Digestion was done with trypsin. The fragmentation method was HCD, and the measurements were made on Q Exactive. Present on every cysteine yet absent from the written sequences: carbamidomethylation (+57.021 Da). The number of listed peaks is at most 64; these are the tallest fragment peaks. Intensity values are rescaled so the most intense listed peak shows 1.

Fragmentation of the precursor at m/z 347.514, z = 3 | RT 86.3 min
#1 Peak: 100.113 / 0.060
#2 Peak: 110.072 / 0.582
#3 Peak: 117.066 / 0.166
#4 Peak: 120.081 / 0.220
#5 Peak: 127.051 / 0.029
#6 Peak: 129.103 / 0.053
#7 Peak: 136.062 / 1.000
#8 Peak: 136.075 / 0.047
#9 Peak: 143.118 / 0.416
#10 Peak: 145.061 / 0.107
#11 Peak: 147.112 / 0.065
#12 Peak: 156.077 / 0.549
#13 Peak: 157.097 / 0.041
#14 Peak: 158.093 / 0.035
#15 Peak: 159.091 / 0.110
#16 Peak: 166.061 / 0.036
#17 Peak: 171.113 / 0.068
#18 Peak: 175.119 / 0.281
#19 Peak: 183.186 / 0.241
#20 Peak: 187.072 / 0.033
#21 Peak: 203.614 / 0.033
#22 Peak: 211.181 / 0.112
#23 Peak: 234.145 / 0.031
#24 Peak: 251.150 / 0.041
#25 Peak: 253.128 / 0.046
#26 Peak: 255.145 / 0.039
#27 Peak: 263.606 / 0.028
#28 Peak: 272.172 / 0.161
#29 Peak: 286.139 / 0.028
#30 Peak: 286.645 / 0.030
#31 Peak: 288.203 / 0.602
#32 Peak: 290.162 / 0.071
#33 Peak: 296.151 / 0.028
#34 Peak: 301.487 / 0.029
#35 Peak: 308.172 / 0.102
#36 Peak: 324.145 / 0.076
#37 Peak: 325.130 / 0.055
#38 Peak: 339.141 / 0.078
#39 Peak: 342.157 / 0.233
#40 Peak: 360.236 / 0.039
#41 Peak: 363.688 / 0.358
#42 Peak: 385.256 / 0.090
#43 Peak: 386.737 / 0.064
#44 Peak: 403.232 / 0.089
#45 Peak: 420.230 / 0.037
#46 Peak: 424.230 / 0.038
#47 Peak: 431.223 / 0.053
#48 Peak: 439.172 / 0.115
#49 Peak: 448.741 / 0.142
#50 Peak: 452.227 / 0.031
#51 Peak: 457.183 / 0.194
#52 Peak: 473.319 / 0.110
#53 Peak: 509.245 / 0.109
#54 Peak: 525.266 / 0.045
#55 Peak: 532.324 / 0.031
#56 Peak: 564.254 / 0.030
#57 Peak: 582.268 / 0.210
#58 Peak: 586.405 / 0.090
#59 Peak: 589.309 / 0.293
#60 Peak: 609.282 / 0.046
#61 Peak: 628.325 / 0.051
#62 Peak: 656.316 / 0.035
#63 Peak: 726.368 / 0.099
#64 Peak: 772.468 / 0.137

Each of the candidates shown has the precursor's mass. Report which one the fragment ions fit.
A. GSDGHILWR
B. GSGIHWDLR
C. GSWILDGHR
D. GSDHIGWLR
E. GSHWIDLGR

Answer: B
How many b and y ions match? 3 for A, 10 for B, 3 for C, 4 for D and 3 for E.

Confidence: confident
Peaks accounted for:
y1+ +R 175.119
y2+ +L 288.203
y3+ +D 403.232
y4+ +W 589.309
y5+ +H 726.368
y5++ 363.688
y6++ +I 420.230
y7++ +G 448.741
b2+ +GS 145.061
b5+ +GIH 452.227
y1-NH3+ 158.093
y4-NH3++ 286.645
b2-H2O+ 127.051
a2+ 117.066
a5+ 424.230
internal GIH 308.172
internal HWD 439.172
Imm-H 110.072
Imm-W 159.091